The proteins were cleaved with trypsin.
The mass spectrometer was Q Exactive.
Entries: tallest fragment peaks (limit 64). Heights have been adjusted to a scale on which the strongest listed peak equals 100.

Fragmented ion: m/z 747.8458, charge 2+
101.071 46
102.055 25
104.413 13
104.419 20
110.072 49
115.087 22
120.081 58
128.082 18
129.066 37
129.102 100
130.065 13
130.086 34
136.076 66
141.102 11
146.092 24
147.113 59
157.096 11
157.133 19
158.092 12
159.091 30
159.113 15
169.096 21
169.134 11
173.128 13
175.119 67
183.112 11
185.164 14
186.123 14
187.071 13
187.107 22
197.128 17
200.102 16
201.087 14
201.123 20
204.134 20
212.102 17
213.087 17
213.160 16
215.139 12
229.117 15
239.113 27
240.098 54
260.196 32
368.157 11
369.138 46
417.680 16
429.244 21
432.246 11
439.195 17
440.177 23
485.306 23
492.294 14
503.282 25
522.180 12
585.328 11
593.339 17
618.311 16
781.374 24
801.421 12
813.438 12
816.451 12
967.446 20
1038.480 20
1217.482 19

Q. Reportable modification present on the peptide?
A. No, none to report.

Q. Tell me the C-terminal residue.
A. Lysine, i.e. K.

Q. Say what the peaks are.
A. 147.113 y_1, 260.196 y_2, 432.246 y_4, 503.282 y_5, 618.311 y_6, 781.374 y_7, 967.446 y_8, 1038.480 y_9, 129.102 y_1-18, 130.086 y_1-17, 239.113 b_2-18, 240.098 b_2-17, 368.157 b_3-18, 369.138 b_3-17, 439.195 b_4-18, 440.177 b_4-17, 1217.482 b_11-18, 101.071 a_1, 102.055 Imm-E, 136.076 Imm-Y, 159.091 Imm-W

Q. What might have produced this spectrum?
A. QQEAAWYDAGDIK
Conf.: confident, 99%

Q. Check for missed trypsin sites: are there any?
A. None were missed.

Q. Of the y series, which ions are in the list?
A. y1, y2, y4, y5, y6, y7, y8 and y9.

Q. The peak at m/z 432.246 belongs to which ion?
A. The peak at m/z 432.246 comes from y_4, that is, the last 4 residues (GDIK), charge 1+.